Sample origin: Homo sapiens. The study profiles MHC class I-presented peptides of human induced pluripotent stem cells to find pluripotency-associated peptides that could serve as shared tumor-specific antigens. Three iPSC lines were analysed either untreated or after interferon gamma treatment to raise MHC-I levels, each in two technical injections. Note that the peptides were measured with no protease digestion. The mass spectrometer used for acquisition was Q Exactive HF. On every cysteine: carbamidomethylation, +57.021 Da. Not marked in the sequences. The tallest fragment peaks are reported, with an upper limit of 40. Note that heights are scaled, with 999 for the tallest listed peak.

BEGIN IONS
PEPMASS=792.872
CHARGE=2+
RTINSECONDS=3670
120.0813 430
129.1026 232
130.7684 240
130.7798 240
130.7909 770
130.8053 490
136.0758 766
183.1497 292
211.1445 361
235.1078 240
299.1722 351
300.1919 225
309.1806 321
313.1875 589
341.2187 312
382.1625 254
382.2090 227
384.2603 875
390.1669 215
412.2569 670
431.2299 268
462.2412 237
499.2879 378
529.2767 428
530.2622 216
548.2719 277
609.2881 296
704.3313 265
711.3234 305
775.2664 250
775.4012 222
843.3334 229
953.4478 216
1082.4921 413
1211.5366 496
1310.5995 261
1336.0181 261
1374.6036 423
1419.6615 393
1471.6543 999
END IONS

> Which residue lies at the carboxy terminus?
That is phenylalanine (F).

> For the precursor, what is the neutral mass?
1583.729 Da, i.e. (m/z − 1.00728) × 2.

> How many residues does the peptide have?
Its length is 12 residues.

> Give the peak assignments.
120.0813: imm(F)
136.0758: imm(Y)
183.1497: a2
211.1445: b2
390.1669: internal PYE
711.3234: y5
953.4478: y7
1082.4921: y8
1211.5366: y9
1310.5995: y10-CH4SO
1374.6036: y10
1419.6615: b11
1471.6543: y11

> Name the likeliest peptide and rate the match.
LPYEEEIM[Oxidation]RNQF (secure, 99%)